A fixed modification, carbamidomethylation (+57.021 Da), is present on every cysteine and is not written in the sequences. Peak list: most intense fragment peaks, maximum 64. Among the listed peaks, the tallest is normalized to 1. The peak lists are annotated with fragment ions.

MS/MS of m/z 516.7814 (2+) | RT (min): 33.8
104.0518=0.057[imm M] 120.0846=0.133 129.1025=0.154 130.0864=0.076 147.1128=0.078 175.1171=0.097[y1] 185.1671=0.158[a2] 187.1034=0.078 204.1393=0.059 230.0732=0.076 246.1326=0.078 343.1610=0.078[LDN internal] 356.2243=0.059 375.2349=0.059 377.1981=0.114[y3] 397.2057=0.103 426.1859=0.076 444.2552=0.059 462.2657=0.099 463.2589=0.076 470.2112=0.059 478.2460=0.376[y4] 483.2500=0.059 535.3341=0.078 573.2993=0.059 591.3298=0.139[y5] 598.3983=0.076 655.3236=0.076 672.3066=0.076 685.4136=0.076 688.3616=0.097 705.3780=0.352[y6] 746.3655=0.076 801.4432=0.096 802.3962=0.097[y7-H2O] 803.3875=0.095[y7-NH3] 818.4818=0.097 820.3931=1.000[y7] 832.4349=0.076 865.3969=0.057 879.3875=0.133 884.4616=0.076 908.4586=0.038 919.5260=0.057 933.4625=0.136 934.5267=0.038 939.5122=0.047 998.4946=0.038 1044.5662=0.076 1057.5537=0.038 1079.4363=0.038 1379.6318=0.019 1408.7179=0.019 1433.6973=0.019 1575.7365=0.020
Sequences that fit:
1. VLDNLTMAR (prob. 99%)
Elemental formula: C43H77N13O14S
Calculated monoisotopic mass: 1031.5434 Da
Precursor error: +4.7 ppm
Share of listed intensity explained: 45%
Bond coverage: 6 of 8
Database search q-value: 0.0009
Measured neutral mass: 1031.548 Da
Residues whose order the peaks leave open: V1-L2, M7-A8

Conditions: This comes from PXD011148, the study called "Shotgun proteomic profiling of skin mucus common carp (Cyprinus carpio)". Sample organism: Cyprinus carpio. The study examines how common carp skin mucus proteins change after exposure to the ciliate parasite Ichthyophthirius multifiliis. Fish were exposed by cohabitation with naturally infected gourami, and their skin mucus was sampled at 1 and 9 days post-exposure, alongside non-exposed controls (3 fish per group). Conditions of this sample: material: skin mucus; treatment: Ichthyophthirius multifiliis exposure by cohabitation; time: 1 day post-exposure; group: exposed 1 day. The proteins had been digested by trypsin. The measurements were made on TripleTOF 5600.